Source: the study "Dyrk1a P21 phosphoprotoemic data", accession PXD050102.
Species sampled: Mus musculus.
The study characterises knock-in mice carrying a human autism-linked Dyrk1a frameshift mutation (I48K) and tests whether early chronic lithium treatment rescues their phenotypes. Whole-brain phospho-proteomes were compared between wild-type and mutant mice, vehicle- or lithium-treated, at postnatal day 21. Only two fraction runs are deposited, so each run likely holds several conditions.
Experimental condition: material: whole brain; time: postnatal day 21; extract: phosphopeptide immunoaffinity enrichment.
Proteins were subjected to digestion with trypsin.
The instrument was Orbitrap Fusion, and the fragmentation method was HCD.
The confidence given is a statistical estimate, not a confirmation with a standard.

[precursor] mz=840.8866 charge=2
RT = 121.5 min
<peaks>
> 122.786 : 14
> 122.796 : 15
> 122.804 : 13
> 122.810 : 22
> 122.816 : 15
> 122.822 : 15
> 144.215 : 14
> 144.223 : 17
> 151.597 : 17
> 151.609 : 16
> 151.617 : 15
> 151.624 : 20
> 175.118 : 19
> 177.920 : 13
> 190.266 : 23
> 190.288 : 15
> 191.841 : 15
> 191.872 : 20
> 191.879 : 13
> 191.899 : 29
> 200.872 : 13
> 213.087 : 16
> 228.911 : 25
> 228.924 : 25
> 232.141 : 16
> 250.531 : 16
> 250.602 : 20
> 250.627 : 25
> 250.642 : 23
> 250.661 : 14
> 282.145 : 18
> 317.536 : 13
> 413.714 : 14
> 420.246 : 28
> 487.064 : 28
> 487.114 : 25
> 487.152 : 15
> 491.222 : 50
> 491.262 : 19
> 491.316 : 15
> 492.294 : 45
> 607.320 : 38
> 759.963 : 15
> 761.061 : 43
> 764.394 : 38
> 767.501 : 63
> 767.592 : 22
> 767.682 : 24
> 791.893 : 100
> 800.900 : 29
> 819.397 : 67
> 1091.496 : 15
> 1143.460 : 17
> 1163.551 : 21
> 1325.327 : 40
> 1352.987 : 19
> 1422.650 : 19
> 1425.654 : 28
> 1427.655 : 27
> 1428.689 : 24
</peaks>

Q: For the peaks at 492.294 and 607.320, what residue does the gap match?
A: gap=115.026; residue=aspartate (D); residue mass=115.027

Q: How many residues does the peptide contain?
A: Peptide length = 11 residues.

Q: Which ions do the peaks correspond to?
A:
* 175.118 = y1
* 232.141 = y2
* 420.246 = b1
* 492.294 = y4
* 607.320 = y5
* 764.394 = b4-H3PO4
* 791.893 = p-H3PO4 2+
* 819.397 = y7
* 1091.496 = b7-H3PO4
* 1163.551 = y10-H3PO4

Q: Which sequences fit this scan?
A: [TMTpro]-DQFS[Phospho]PDDFLGR (firm)

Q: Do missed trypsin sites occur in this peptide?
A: Missed cleavages: none.